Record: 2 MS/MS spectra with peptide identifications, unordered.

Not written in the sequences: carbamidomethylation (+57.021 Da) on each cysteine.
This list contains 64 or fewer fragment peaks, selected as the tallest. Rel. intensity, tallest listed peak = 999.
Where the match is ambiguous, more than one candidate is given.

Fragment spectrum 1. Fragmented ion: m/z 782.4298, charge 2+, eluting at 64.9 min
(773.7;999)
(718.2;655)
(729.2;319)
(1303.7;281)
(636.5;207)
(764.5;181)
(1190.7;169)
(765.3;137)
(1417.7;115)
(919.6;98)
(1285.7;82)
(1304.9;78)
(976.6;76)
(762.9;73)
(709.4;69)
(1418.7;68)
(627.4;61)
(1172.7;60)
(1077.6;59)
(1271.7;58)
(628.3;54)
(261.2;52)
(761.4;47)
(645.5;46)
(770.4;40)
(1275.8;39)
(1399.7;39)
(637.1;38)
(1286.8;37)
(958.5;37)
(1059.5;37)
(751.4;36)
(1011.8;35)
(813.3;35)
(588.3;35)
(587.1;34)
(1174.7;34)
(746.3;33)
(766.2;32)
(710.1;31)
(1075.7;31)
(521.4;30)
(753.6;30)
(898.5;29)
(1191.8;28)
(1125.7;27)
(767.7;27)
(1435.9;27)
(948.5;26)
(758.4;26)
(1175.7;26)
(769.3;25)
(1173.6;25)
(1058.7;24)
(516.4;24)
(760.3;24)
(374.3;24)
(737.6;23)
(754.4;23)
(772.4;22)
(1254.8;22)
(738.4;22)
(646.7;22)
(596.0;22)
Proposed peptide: EYPVRPAYTLLNK
Assignment confidence: high
Peak annotations:
  261.2 y2+
  374.3 y3+
  588.3 y5+
  751.4 y6+
  919.6 y8+
  1075.7 y9+
  1174.7 y10+
  1271.7 y11+
  636.5 y11++
  718.2 y12++
  645.5 b5+
  813.3 b7+
  976.6 b8+
  1077.6 b9+
  1190.7 b10+
  1303.7 b11+
  1417.7 b12+
  1058.7 y9-NH3+
  1254.8 y11-NH3+
  958.5 b8-H2O+
  1059.5 b9-H2O+
  1172.7 b10-H2O+
  1285.7 b11-H2O+
  1399.7 b12-H2O+
  773.7 p-H2O++
  1175.7 y10+ isotope
  1191.8 b10+ isotope
  1304.9 b11+ isotope
  1418.7 b12+ isotope

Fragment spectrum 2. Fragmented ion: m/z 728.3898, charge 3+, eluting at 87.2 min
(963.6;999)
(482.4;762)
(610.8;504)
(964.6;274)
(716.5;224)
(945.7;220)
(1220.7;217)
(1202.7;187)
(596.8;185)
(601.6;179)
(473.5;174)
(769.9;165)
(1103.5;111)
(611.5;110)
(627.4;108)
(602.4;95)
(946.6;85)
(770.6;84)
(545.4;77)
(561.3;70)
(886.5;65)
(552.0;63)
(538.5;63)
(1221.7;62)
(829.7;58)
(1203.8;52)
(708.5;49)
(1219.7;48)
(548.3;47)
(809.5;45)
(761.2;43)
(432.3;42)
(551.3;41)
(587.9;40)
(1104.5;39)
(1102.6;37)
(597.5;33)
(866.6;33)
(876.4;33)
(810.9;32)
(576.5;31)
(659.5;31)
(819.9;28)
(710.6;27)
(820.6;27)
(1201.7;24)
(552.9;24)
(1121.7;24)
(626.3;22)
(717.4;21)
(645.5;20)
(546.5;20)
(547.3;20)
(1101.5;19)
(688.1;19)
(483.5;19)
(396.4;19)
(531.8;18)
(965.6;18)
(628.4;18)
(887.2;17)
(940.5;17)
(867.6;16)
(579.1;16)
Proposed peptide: YLCPESLKISENLYRGLK
Assignment confidence: fairly high
Peak annotations:
  473.5 y4+
  761.2 y13++
  963.6 a8+
  596.8 y10++ or b10++

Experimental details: Sample species: Saccharomyces cerevisiae. The study looks for older proteins that are asymmetrically kept by budding yeast mother cells during division. Cells were synchronized in G1 with alpha-factor mating pheromone, then grown through one cycle while newly made proteins were labelled with a stable isotope amino acid. Mother and daughter cells were then separated and analysed in three datasets, each split into fractions. Proteolysis: trypsin. The mass spectrometer was LTQ Orbitrap. Fragment masses are of low resolution, good to about 0.5 m/z.